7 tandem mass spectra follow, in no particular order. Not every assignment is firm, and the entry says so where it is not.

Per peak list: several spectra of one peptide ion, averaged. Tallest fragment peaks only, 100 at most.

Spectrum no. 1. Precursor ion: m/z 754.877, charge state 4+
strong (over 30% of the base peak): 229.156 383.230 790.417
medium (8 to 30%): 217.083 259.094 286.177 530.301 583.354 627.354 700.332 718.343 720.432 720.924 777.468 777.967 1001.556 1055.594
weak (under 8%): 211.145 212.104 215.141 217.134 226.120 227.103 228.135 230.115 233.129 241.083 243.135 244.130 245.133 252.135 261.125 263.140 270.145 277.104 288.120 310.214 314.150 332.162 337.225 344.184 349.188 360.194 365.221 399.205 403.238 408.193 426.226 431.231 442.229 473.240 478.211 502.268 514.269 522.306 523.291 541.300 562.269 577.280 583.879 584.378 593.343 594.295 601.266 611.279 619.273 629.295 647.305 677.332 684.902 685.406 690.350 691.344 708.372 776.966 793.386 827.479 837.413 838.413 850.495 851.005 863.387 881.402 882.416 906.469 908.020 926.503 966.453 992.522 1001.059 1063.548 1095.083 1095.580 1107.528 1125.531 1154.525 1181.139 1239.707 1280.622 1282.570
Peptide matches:
1. ARELIPFLDIAYQGFGAGMEEDAYAIR | 0.90
Intensity explained: 8%
Ions assigned: 522.306 y4, 593.343 y5, 708.372 y6, 837.413 y7, 966.453 y8, 1154.525 y10, 1282.570 y12, 583.354 b5, 827.479 b7, 1055.594 b9, 1239.707 b11, 690.350 y6-H2O, 691.344 y6-NH3

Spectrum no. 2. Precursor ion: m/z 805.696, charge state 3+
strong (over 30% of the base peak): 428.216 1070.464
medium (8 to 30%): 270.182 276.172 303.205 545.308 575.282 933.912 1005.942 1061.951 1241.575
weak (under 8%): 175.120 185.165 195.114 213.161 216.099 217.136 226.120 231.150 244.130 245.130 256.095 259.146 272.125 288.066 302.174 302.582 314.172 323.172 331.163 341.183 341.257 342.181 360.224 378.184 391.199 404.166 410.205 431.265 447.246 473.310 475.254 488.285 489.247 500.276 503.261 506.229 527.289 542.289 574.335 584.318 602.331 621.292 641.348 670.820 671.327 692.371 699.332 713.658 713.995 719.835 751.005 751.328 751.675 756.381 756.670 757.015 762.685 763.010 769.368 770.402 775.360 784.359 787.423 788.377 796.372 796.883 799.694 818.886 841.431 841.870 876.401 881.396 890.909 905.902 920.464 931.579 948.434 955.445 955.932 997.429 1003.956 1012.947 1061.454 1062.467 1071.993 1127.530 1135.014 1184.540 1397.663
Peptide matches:
1. FKDDVNEVRNGMEC[Glutathione]GIGVK | 0.99
Intensity explained: 27%
Ions assigned: 303.205 y3, 473.310 y5, 881.396 y6, 784.359 y12^2, 905.902 y14^2, 955.445 y15^2, 1012.947 y16^2, 1070.464 y17^2, 756.670 y18^3, 276.172 b2, 391.199 b3, 506.229 b4, 775.360 y12-H2O^2, 1003.956 y16-H2O^2, 1061.454 y17-H2O^2, 1061.951 y17-NH3^2, 259.146 b2-NH3, 799.694 parent-H2O^3, 270.182 int(IGV), 757.015 y18^3 iso1, 955.932 y15^2 iso1, 1062.467 y17-NH3^2 iso1

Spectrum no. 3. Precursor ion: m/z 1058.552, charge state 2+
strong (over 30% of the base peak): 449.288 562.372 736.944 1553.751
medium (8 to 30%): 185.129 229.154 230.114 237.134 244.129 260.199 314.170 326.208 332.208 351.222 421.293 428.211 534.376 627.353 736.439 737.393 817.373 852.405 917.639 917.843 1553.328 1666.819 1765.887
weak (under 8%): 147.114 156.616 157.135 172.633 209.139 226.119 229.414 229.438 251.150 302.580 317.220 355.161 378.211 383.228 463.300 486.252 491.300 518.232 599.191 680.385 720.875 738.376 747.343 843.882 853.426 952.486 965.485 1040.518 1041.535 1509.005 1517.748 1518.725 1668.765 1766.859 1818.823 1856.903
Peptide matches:
1. VLHVIPQ[Deamidated]EYAIDYQEGIK | 0.98
Intensity explained: 35%
Ions assigned: 147.114 y1, 260.199 y2, 317.220 y3, 737.393 y6, 852.405 y7, 965.485 y8, 1766.859 y15, 952.486 y16^2, 449.288 b4, 562.372 b5, 1856.903 b16, 332.208 b3-H2O, 421.293 a4, 534.376 a5, 428.211 int(QEGI), 463.300 int(LHVI)

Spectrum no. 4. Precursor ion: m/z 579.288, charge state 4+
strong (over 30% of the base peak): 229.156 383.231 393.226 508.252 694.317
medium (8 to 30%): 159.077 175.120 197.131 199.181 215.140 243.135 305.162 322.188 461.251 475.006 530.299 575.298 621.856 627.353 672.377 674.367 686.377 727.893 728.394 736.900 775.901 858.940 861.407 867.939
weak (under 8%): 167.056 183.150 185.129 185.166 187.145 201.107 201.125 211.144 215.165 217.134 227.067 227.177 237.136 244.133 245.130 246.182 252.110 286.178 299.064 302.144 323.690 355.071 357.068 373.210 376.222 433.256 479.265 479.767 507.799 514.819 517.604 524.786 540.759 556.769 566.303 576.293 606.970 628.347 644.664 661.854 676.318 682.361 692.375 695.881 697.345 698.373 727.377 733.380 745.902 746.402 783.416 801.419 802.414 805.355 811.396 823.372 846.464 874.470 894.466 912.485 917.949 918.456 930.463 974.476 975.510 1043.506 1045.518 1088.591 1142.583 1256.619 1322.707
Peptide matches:
1. ELVHN[Deamidated]VALRVEETEDADAFR | 0.80
2. ELVHNVALR[Deamidated]VEETEDADAFR | 0.20
Ions assigned under the best match: 175.120 y1, 322.188 y2, 393.226 y3, 508.252 y4, 694.317 y6, 823.372 y7, 775.901 y13^2, 517.604 y13^3, 811.396 y14^2, 918.456 y16^2, 243.135 b2, 479.265 b4, 695.881 b12^2, 746.402 b13^2, 305.162 y2-NH3, 805.355 y7-H2O, 461.251 b4-H2O, 576.293 b5-H2O, 676.318 b6-NH3, 802.414 b14-NH3^2, 215.140 a2

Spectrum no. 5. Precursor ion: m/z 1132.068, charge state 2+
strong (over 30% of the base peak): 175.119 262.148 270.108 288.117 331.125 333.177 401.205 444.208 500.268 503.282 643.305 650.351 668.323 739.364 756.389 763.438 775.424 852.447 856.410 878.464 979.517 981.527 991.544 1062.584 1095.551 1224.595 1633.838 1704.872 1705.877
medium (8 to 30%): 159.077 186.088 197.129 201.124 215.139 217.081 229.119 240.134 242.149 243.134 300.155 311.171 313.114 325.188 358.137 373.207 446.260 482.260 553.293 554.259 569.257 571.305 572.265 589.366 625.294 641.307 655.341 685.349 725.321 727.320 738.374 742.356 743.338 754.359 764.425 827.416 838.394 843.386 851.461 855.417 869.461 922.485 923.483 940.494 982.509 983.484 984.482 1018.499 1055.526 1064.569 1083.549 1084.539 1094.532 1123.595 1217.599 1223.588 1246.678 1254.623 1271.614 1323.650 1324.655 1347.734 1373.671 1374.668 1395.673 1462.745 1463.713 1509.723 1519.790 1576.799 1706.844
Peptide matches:
1. DSQLIGQFGVGF[Deamidated]YSAFIVADK | 0.90
Intensity explained: 12%
Ions assigned: 333.177 y3, 763.438 y7, 1374.668 y13, 1706.844 y16, 331.125 b3, 444.208 b4, 742.356 b7, 313.114 b3-H2O, 1084.539 b11-H2O, 1395.673 b13-H2O

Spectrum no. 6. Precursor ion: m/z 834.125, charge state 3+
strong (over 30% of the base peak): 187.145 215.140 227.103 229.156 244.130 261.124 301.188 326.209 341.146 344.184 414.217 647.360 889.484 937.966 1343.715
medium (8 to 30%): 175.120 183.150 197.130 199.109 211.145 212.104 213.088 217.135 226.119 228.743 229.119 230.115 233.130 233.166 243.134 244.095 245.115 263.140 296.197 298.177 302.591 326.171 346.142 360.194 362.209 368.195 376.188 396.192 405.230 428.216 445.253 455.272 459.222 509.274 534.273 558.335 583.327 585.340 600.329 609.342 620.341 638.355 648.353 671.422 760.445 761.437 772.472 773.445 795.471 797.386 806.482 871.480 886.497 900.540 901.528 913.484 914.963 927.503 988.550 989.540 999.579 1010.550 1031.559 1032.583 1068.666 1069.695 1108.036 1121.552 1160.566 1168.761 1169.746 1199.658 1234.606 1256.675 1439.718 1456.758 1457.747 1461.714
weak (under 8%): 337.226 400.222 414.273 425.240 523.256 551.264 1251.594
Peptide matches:
1. TIFIGGGTPSLLSGPAMQTLLNGVR | 0.99
Intensity explained: 22%
Ions assigned: 175.120 y1, 445.253 y4, 558.335 y5, 671.422 y6, 772.472 y7, 900.540 y8, 1031.559 y9, 1199.658 y11, 600.329 y11^2, 1256.675 y12, 1343.715 y13, 215.140 b2, 362.209 b3, 620.341 y12-NH3^2, 197.130 b2-H2O, 913.484 b10-H2O, 187.145 a2, 226.119 int(GPA), 298.177 int(PSL), 901.528 y8 iso1

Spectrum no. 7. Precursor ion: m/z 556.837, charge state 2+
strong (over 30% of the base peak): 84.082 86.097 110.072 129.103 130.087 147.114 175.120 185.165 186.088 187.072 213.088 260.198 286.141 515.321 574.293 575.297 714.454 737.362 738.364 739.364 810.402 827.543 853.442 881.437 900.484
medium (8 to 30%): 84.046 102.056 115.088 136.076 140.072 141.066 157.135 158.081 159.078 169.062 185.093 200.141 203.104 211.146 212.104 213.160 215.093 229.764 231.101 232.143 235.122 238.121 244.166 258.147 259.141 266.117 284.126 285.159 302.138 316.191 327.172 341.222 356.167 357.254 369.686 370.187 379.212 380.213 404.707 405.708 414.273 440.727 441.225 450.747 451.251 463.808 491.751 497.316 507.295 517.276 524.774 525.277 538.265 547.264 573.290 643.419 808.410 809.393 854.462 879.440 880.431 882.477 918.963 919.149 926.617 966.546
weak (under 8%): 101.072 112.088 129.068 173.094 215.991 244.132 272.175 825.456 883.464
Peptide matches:
1. GQ[Deamidated]VLAKPGTIK | 0.99
Intensity explained: 35%
Ions assigned: 147.114 y1, 260.198 y2, 515.321 y5, 643.419 y6, 714.454 y7, 827.543 y8, 414.273 y8^2, 926.617 y9, 463.808 y9^2, 187.072 b2, 286.141 b3, 129.103 y1-H2O, 130.087 y1-NH3, 497.316 y5-H2O, 169.062 b2-H2O, 159.078 a2, 258.147 a3, 84.082 imm K-NH3, 86.097 imm L/I

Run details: Derived from Escherichia coli. The peptide ions were fragmented by HCD.